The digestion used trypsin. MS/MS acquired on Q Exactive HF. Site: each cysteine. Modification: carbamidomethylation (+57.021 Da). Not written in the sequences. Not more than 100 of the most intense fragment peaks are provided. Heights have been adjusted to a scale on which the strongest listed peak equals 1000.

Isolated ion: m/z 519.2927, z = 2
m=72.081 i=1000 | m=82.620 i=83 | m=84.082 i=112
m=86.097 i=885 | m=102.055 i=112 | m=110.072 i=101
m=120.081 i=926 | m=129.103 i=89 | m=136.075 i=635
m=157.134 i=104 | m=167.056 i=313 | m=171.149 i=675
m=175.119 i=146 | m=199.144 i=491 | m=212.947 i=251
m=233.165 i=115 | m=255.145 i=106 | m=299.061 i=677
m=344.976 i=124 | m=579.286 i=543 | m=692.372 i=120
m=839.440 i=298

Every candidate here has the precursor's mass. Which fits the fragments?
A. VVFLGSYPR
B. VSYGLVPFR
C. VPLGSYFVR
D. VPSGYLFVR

A fits best. b and y ions that find a matching peak: 5 for A, 1 for B, 1 for C and 1 for D.

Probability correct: 99%
Peak identities:
72.08: V immonium
120.08: F immonium
86.10: L/I immonium
171.15: a2
136.08: Y immonium
579.29: y5
199.14: b2
839.44: y7
175.12: y1
692.37: y6
255.15: y2-NH3